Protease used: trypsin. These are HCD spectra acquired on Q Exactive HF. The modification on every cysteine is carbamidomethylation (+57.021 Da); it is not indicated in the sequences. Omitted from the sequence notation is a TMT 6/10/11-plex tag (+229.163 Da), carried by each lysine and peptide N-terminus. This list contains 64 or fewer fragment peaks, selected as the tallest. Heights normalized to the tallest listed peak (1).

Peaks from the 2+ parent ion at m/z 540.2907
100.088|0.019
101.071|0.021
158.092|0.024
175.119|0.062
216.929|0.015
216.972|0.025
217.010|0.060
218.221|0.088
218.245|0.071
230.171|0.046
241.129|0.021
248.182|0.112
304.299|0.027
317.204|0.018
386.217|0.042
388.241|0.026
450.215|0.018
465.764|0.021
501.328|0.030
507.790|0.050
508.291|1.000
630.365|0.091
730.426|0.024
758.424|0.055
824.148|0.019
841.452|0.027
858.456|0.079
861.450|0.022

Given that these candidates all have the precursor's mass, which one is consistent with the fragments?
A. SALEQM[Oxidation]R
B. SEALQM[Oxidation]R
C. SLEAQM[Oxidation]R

Answer: A

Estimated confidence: 99%
Peak assignments:
508.291 precursor-CH4SO 2+
630.365 b(4)
175.119 y(1)
758.424 b(5)
230.171 cleaved tag
386.217 y(3)-CH4SO
501.328 b(3)
388.241 b(2)
158.092 y(1)-NH3
101.071 Imm-Q
450.215 y(3)
317.204 b(1)